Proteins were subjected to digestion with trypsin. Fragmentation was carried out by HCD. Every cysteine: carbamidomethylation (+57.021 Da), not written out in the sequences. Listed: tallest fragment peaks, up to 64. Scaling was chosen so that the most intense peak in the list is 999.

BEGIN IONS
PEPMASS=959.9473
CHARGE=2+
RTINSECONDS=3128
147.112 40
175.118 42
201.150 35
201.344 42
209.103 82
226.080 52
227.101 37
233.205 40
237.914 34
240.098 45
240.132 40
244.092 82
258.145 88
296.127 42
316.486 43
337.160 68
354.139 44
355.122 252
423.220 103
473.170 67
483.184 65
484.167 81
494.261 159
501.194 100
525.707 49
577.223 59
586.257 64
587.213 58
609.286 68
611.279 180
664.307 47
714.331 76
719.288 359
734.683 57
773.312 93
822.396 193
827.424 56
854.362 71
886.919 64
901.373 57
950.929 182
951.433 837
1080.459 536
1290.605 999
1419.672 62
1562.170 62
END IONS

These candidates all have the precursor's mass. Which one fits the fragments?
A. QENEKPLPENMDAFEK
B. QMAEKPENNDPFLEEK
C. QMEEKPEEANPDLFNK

QENEKPLPENMDAFEK, labeled A. Matched b and y fragment ions: 8 for A, 1 for B and 1 for C.

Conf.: 99%
Ions assigned:
| m/z | ion |
|---|---|
| 147.11 | y1 |
| 226.08 | internal-EN-H2O |
| 227.10 | internal-PE |
| 240.10 | b2-H2O |
| 244.09 | internal-EN |
| 258.15 | y2-H2O |
| 354.14 | b3-H2O |
| 355.12 | b3-NH3 |
| 423.22 | y3 |
| 483.18 | b4-H2O |
| 484.17 | b4-NH3 |
| 494.26 | y4 |
| 501.19 | b4 |
| 587.21 | internal-PENMD |
| 609.29 | y5 |
| 611.28 | b5-H2O |
| 822.40 | b7-NH3 |
| 854.36 | y7 |
| 886.92 | y15-H2O++ |
| 950.93 | parent-H2O++ |
| 951.43 | parent-NH3++ |
| 1080.46 | y9 |
| 1290.61 | y11 |